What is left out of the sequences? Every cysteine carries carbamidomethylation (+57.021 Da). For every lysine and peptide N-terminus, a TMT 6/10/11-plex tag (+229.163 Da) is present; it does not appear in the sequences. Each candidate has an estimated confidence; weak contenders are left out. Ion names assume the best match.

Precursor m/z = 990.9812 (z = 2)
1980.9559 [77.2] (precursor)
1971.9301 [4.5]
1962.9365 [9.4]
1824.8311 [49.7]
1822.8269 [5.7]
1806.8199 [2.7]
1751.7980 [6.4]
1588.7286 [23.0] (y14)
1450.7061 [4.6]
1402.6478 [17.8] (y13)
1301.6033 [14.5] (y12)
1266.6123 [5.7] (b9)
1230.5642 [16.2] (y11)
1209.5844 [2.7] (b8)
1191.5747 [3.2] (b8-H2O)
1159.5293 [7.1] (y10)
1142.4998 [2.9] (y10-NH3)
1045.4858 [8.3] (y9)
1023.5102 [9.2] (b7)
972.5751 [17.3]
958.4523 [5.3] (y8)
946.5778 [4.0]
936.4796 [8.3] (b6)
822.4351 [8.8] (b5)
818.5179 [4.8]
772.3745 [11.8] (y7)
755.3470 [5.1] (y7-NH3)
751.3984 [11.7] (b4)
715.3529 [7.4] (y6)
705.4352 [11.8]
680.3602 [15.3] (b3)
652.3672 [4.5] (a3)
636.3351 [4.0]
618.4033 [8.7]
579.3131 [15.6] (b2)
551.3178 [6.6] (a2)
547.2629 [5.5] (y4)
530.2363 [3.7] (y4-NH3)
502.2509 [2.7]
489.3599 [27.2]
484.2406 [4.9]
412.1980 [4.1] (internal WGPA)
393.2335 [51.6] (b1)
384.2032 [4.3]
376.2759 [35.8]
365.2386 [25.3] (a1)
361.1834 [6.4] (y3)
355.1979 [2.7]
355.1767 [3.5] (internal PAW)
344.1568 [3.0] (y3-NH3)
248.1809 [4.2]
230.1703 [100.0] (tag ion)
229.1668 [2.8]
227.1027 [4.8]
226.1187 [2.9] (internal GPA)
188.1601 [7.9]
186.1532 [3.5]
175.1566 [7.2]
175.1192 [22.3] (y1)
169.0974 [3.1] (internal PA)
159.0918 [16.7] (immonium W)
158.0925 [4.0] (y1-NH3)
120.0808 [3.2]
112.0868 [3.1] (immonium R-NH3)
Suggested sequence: YWTAANSWGPAWGER - 99%
Modifications: only the fixed ones | Molecular formula: C90[13C]4H126N23[15N]O24 | Error: -0.1 ppm | Bond coverage: 12 of 14 | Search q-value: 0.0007 | Protein's organism: Homo sapiens

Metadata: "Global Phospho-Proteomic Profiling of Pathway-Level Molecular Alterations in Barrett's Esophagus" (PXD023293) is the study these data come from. The origin of the sample is Homo sapiens. Experimental condition: material: esophageal biopsy; multiplexed: Barrett's esophagus, paired adjacent normal and non-Barrett's control biopsies. Proteolysis was carried out with trypsin. Acquisition instrument: Q Exactive HF-X. The peak lists were processed by MaxQuant, which moves fragments of known charge to their 1+ m/z.